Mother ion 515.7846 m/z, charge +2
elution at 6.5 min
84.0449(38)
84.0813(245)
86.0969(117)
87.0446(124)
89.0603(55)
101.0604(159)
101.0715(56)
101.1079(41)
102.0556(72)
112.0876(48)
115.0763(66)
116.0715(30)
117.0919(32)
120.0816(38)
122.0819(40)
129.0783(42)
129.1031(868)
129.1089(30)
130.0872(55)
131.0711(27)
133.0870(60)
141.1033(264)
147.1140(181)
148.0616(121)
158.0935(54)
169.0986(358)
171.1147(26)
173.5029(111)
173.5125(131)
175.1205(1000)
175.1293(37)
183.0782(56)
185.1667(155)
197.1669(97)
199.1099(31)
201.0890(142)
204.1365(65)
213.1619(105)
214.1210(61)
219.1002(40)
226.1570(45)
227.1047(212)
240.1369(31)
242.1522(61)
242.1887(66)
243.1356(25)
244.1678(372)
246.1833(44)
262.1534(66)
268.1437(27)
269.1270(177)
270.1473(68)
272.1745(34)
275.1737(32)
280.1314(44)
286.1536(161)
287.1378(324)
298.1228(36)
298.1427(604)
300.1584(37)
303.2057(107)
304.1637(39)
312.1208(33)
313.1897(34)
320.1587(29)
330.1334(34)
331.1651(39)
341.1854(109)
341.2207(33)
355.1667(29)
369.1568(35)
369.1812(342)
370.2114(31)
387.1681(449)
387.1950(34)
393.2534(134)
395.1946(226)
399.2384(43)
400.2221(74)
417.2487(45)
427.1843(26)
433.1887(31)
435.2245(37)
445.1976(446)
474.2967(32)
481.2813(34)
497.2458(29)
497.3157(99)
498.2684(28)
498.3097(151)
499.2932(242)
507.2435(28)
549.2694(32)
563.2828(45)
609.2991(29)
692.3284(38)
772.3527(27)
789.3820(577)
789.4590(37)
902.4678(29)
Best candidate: KIPEQNSSK
Chance of being right: 90%
Intensity explained: 23%; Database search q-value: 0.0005; Protein: Rotenone-insensitive NADH-ubiquinone oxidoreductase, mitochondrial (NDI1, P32340); Precursor neutral mass: 1029.555 Da; Residues the ladder does not order: N6-S8
Labelled peaks:
84.0449 imm(E-H2O)
84.0813 imm(K-NH3)
86.0969 imm(L/I)
101.0715 imm(Q)
101.1079 a1
102.0556 imm(E)
129.1031 y1-H2O
130.0872 y1-NH3
147.1140 y1
242.1887 b2
395.1946 y7(2+)
435.2245 y4
563.2828 y5
692.3284 y6
772.3527 y7-NH3
789.3820 y7
902.4678 y8

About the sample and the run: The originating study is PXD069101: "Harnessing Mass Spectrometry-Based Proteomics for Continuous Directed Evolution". Derived from Saccharomyces cerevisiae. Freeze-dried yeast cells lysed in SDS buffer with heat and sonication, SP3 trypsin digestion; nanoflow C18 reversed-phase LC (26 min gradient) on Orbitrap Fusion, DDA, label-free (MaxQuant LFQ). The peptides come from proteins digested with trypsin. Fragmentation mode: HCD.